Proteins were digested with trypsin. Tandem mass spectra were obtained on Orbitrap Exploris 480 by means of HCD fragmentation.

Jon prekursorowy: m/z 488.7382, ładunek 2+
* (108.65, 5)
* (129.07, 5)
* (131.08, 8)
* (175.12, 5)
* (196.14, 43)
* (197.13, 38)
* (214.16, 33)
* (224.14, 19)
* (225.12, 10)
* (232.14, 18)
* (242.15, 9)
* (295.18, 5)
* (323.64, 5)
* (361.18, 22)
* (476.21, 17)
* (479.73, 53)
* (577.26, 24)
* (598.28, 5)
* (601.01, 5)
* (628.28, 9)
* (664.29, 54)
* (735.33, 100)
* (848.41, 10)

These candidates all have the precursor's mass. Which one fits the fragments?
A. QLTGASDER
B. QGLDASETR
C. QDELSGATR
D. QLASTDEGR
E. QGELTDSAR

Selected: D, QLASTDEGR. Ion matches (b and y): 5 for A, 2 for B, 2 for C, 9 for D and 2 for E.

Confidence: confident
Explained peaks: 175.12 -> y1, 214.16 -> a2, 224.14 -> b2-H2O, 225.12 -> b2-NH3, 232.14 -> y2, 242.15 -> b2, 295.18 -> b3-H2O, 323.64 -> y6-H2O++, 361.18 -> y3, 476.21 -> y4, 479.73 -> prec-H2O++, 577.26 -> y5, 664.29 -> y6, 735.33 -> y7, 848.41 -> y8